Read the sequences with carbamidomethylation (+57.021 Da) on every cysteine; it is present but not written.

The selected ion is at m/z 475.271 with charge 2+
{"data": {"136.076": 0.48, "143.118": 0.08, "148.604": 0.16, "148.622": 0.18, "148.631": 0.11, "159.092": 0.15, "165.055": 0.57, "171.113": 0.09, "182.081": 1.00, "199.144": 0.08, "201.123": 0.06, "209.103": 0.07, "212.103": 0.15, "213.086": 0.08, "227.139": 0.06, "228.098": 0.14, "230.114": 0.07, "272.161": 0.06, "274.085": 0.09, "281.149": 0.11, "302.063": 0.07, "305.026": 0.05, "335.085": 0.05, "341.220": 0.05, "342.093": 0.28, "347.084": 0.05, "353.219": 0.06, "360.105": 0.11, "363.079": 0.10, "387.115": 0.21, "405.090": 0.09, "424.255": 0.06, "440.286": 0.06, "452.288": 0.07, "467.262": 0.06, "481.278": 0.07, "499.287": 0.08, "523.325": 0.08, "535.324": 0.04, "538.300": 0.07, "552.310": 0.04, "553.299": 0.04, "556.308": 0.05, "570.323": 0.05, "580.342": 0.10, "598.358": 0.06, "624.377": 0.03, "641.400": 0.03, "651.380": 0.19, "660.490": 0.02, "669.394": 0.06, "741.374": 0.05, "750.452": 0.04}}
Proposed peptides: {"LGVQTVAVY": "99%"}
Modified residues: none
Elemental formula: C44H72N10O13
Monoisotopic mass: 948.5280 Da
Matched intensity: 39%
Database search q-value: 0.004
Neutral mass: 948.527 Da
Termini: one end was not made by the enzyme
Residues the ladder does not order: L1-G2, V3-T5
Fragment ions: {"182.081": "y_1", "136.076": "imm Y", "651.380": "b_7-H2O", "281.149": "y_2", "580.342": "b_6-H2O", "171.113": "b_2", "143.118": "a_2", "499.287": "b_5", "481.278": "b_5-H2O", "272.161": "int. TVA", "669.394": "b_7", "598.358": "b_6", "750.452": "b_8-H2O", "641.400": "a_7"}

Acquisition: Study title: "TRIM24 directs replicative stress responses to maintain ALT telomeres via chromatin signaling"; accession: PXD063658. Sampled organism(s): Homo sapiens. Biotin labelling overnight in living cells, lysis, streptavidin bead pull-down, on-bead trypsin digestion, C18 cleanup; nanoLC on 50 cm PepMap C18 over 95 min, Orbitrap Fusion Lumos, data-dependent HCD. Sample conditions: material: cells; extract: streptavidin pull-down of biotinylated proteins. Proteins were cut into peptides with trypsin. The spectra come from Orbitrap Fusion Lumos, and fragmentation was by HCD.